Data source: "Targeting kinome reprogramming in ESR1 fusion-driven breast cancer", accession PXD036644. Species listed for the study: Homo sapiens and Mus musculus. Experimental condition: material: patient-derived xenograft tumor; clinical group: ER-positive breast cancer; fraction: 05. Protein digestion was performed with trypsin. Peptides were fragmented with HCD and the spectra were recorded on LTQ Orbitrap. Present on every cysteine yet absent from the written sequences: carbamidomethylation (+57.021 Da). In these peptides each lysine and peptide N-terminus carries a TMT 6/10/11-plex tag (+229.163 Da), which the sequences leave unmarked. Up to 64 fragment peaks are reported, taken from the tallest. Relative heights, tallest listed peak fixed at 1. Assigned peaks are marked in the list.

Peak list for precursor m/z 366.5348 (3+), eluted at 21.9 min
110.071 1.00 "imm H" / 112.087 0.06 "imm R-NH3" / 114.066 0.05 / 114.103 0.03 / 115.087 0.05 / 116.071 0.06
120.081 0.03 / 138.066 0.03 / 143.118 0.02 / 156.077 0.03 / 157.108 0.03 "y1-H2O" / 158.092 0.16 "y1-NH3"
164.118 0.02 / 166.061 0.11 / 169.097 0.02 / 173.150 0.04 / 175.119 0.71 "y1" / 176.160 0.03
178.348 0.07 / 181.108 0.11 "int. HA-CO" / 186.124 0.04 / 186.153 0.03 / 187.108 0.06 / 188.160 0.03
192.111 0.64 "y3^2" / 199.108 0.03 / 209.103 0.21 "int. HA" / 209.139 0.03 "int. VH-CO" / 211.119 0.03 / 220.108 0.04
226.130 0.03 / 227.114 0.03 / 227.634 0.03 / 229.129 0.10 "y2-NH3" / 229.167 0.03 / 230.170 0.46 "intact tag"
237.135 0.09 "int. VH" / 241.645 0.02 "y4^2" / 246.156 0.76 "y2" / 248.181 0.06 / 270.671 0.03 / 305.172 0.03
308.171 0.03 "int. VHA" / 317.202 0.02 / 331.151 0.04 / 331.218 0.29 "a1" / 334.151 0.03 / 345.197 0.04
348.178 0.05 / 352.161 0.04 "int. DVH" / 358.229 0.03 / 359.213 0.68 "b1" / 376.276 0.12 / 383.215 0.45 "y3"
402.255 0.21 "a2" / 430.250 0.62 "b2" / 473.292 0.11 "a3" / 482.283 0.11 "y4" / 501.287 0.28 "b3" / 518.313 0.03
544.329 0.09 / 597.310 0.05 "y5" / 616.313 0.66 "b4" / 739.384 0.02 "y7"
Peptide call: EAADVHAR
ID confidence: 0.99
Mods: only the fixed ones | Chemical formula: C43[13C]4H77N14[15N]O15 | Backbone bonds with an ion: 7 of 7 | Protein: Desmoplakin (DSP, P15924) | Taxon: Homo sapiens | Precursor neutral mass: 1096.583 Da | Termini: one end was not made by the enzyme | Order taken from the database: none